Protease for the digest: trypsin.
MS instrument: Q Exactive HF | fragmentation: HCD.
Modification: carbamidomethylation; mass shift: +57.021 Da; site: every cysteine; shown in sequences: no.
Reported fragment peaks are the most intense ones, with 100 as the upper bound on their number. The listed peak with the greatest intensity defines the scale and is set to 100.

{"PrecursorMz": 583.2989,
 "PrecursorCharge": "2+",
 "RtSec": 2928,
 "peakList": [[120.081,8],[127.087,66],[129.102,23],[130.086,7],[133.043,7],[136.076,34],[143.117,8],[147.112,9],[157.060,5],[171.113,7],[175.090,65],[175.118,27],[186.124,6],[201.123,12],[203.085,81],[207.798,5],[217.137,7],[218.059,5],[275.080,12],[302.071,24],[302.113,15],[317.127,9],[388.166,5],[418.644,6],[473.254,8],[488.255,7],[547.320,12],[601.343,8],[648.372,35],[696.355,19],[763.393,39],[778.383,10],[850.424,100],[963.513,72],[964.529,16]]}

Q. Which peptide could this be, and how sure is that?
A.
1) AMLSDTATTVR | 99%

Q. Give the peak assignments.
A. a2 = 175.090, y1 = 175.118, int. LS = 201.123, b2 = 203.085, y9-H2O++ = 473.254, y5 = 547.320, y6 = 648.372, y7 = 763.393, y8 = 850.424, y9 = 963.513

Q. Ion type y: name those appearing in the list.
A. y1, y5, y6, y7, y8 and y9.